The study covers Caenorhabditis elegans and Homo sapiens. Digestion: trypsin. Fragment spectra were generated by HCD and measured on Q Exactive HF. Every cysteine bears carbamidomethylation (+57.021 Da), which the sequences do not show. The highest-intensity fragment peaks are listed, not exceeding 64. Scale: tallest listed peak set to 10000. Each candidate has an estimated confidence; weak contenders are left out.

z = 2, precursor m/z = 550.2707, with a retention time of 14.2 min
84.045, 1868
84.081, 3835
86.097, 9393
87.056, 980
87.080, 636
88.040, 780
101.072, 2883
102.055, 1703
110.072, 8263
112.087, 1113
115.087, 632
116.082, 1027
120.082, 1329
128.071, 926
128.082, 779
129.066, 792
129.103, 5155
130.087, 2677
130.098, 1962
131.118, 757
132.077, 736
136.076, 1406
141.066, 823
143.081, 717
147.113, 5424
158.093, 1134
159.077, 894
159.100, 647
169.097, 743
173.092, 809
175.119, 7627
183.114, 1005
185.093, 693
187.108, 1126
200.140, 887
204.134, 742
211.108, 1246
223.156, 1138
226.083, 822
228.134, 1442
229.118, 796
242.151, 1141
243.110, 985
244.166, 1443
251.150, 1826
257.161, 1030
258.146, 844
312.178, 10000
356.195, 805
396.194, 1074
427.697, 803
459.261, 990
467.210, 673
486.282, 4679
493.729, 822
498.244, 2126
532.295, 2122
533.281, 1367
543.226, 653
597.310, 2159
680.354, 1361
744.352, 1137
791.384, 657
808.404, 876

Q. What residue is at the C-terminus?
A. That is arginine (R).

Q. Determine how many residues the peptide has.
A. 9 residues long.

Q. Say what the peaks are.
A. y2 312.178; immonium L/I 86.097; immonium H 110.072; y1 175.119; immonium Q 101.072; y5 597.310; y4 498.244; immonium Q-NH3 84.045; b2 228.134; y6-CH4SO 680.354; b2-NH3 211.108; y6 744.352; y1-NH3 158.093; immonium R-NH3 112.087; internal NQ 243.110; immonium N 87.056; a2 200.140; y7-CH4SO 808.404; y8^2 493.729; b3 356.195; y7-H2O^2 427.697; immonium D 88.040

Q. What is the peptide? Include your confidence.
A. INQM[+15.9949]VADHR
Estimated confidence: firm, 99%

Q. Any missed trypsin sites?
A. No, none.

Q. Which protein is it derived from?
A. Dynactin subunit 1 (dnc-1, E2JKZ0, Caenorhabditis elegans), residues 1109 to 1117.

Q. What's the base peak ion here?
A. m/z 312.178 is identified as y2, representing the last 2 residues (HR), charge 1+.

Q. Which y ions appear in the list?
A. y1, y2, y4, y5, y6 and y8.